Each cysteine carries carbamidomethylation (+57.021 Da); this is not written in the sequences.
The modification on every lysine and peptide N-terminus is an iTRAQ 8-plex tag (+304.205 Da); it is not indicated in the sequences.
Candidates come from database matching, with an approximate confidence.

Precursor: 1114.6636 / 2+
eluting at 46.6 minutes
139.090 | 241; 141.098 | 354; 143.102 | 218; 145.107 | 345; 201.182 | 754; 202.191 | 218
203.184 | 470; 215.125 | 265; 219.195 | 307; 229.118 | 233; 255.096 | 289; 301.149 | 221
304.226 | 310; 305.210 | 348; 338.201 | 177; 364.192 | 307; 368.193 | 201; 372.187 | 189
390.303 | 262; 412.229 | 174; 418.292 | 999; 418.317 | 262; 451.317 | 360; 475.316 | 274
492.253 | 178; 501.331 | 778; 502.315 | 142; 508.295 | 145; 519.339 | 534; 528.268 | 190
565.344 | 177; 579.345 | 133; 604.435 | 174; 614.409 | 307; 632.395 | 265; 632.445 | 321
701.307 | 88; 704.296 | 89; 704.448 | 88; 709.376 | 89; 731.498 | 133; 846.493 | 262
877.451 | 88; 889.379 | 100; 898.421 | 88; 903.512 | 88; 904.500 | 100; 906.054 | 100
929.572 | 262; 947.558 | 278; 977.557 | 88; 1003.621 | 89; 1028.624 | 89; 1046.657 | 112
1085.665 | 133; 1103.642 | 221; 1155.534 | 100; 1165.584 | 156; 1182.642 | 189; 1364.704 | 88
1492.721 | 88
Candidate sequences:
- LTIVDTVGFGDQINK (prob. 0.99)
Theoretical neutral mass: 2227.2674 Da | Bonds covered: 7 of 14 | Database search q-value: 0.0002 | Protein: Septin-11 (Septin11, B3GNI6) | Position in protein: 96-110 | Residues whose order the peaks leave open: I3-V4, D5-T6, F9-N14
Matched peaks:
* 451.317 = y(1)
* 1182.642 = y(8)
* 418.292 = b(1)
* 519.339 = b(2)
* 731.498 = b(4)
* 947.558 = b(6)
* 1046.657 = b(7)
* 1103.642 = b(8)
* 903.512 = y(5)-H2O
* 904.500 = y(5)-NH3
* 501.331 = b(2)-H2O
* 614.409 = b(3)-H2O
* 929.572 = b(6)-H2O
* 1028.624 = b(7)-H2O
* 1085.665 = b(8)-H2O
* 390.303 = a(1)
* 604.435 = a(3)
* 305.210 = tag ion

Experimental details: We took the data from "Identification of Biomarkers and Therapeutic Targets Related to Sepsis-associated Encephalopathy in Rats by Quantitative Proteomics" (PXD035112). The sample is from Rattus norvegicus. Conditions of this sample: strain: Sprague-Dawley; material: whole brain tissue; time: 24 h after surgery; mixed groups: cecal ligation and puncture sepsis and sham surgery. Protease for the digest: trypsin. Note that the instrument was TripleTOF 5600.